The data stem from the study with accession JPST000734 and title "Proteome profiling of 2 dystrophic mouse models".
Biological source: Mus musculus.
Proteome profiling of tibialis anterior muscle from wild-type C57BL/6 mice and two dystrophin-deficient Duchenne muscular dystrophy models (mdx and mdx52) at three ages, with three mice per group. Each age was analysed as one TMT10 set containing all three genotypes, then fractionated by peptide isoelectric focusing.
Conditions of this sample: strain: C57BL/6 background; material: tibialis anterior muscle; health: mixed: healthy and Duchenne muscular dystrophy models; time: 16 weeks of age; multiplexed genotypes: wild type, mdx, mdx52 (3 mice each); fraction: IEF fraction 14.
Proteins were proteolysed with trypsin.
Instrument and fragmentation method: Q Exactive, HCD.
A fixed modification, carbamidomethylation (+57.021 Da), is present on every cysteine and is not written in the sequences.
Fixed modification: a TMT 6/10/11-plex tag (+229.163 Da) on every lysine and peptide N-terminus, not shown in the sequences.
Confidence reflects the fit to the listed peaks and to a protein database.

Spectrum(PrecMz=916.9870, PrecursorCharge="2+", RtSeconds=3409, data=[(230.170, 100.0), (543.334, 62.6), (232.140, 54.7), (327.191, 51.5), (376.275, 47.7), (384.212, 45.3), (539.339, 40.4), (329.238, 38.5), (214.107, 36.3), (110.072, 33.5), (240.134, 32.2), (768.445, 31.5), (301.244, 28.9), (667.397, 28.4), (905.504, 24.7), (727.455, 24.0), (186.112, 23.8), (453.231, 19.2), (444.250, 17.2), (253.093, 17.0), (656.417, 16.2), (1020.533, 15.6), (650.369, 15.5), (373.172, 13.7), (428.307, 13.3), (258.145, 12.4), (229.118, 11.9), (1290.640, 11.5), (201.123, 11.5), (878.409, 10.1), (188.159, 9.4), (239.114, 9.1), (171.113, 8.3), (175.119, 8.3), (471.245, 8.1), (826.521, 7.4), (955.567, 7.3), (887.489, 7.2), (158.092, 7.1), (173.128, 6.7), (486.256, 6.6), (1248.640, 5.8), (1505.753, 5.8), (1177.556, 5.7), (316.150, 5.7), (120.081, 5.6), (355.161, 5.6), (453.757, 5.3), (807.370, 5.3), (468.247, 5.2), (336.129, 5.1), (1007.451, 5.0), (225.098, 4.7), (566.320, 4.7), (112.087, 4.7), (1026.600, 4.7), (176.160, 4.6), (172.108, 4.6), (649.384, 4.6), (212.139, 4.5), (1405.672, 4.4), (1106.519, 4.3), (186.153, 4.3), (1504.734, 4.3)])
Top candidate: VVDLAVEAAGFGQDGR - 0.99
Monoisotopic mass: 1831.9631 Da
Precursor mass error: -2.0 ppm
Explained intensity: 40%
Bonds covered: 10 of 15
Source protein: Cytosolic endo-beta-N-acetylglucosaminidase (Engase, Q8BX80)
Residues: 688-703
Species: Mus musculus
Observed mass: 1831.959 Da
Annotated peaks: {"175.119": "y1", "232.140": "y2", "807.370": "y8", "878.409": "y9", "1007.451": "y10", "1106.519": "y11", "1177.556": "y12", "1290.640": "y13", "1405.672": "y14", "1504.734": "y15", "329.238": "b1", "428.307": "b2", "543.334": "b3", "656.417": "b4", "727.455": "b5", "826.521": "b6", "955.567": "b7", "1026.600": "b8", "158.092": "y1-17", "301.244": "a1", "112.087": "imm. R-17", "120.081": "imm. F", "230.170": "tag ion"}